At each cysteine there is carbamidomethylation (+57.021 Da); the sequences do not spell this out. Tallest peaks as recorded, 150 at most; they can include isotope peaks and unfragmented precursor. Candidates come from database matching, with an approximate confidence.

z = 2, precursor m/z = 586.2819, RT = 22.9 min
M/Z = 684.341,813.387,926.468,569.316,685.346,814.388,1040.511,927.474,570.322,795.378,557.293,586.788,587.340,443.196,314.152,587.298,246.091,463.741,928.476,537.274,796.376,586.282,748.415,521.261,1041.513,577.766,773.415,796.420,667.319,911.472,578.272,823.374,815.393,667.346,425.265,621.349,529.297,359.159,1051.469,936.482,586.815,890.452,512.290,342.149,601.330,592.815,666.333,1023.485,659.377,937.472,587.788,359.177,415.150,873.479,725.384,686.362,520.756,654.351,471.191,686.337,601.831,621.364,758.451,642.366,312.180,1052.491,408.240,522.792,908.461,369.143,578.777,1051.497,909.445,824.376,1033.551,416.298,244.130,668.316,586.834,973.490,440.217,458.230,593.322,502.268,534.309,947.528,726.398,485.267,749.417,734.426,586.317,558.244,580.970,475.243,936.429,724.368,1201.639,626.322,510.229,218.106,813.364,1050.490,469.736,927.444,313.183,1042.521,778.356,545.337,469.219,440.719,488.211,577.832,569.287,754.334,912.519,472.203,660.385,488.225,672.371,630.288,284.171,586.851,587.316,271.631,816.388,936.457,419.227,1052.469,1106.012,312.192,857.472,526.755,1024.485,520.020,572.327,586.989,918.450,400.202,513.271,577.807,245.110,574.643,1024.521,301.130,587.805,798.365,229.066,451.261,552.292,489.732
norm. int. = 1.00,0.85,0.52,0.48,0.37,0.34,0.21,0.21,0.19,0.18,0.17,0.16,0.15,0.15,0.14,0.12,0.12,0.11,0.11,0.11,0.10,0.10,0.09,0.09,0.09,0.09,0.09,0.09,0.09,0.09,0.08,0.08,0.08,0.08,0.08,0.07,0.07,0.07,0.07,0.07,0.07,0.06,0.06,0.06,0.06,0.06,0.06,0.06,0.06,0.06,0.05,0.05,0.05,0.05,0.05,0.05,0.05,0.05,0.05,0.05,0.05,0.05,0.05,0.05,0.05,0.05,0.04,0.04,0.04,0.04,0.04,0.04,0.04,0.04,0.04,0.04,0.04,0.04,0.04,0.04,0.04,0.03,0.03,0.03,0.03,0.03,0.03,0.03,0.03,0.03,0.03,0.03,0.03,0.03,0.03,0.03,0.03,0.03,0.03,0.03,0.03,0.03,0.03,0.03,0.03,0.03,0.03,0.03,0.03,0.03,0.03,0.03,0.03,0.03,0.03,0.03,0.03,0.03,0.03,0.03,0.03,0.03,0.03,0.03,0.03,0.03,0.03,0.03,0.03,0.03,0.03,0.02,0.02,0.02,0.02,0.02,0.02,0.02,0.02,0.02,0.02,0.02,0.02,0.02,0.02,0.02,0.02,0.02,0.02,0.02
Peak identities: 312.18 is y2 | 425.27 is y3 | 512.29 is y4 | 569.32 is y5 | 684.34 is y6 | 813.39 is y7 | 926.47 is y8 | 463.74 is y8^2+ | 1040.51 is y9 | 520.76 is y9^2+ | 246.09 is b2 | 359.18 is b3 | 488.21 is b4 | 408.24 is y3-NH3 | 552.29 is y5-NH3 | 666.33 is y6-H2O | 667.32 is y6-NH3 | 795.38 is y7-H2O | 908.46 is y8-H2O | 909.45 is y8-NH3 | 1023.49 is y9-NH3 | 229.07 is b2-NH3 | 342.15 is b3-NH3 | 471.19 is b4-NH3 | 577.77 is parent-NH3^2+ | 586.28 is parent^2+ | 472.20 is int. NLED | 570.32 is y5 13C | 578.27 is parent-NH3^2+ 13C | 578.78 is parent-NH3^2+ 13C2 | 685.35 is y6 13C | 796.38 is y7-H2O 13C | 814.39 is y7 13C | 815.39 is y7 13C2 | 927.47 is y8 13C | 928.48 is y8 13C2 | 1024.49 is y9-NH3 13C | 1041.51 is y9 13C | 1042.52 is y9 13C2
Potential peptides:
1. MNLEDGSLHR | 0.99
Elemental formula: C47H78N16O17S
Theoretical neutral mass: 1170.5452 Da
Mass error: +3.5 ppm
Intensity explained: 55%
Backbone bonds with an ion: 8 of 9
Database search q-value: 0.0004
Neutral mass: 1170.549 Da
Cleavage: one end was not made by the enzyme
Order not shown by the fragments: H9-R10

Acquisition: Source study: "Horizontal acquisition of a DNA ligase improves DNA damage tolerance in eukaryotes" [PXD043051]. Organism of origin: Adineta vaga. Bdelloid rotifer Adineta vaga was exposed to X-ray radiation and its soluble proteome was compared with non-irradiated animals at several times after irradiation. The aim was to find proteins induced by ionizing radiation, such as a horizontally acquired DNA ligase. Sample conditions: material: whole animal soluble protein extract. Cleaved with trypsin. Acquired on timsTOF Pro.